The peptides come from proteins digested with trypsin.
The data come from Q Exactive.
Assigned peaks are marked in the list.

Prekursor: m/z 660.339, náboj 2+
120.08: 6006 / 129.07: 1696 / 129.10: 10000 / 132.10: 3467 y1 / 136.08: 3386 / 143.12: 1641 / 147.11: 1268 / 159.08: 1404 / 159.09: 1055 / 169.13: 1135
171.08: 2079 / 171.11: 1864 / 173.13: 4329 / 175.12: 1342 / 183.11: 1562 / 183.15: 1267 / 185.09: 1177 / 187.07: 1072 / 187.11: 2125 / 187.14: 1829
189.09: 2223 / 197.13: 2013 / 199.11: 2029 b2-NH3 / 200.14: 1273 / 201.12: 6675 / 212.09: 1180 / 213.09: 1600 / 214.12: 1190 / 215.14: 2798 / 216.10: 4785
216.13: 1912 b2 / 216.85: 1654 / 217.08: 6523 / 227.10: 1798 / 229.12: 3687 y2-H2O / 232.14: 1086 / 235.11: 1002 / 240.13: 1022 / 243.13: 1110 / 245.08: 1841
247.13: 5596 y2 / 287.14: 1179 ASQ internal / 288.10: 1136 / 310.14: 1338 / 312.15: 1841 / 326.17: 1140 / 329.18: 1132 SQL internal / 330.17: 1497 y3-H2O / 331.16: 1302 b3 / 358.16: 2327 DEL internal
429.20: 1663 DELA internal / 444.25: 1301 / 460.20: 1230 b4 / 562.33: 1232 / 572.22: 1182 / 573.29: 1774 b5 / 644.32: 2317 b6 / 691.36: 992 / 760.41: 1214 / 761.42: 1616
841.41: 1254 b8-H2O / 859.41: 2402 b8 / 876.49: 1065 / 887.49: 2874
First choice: SKDELASQLTDL (99%)
Modifications: none
Theoretical neutral mass: 1318.6616 Da
Matched intensity: 25%
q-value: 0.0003
Source protein: 60S ribosomal protein-like protein L35 (AA0117_g150, A0A177DRK0)
Location: 15-26
Measured neutral mass: 1318.663 Da
Peptide ends: one end was not made by the enzyme
Residues whose order the peaks leave open: S1-K2, S7-Q8, L9-T10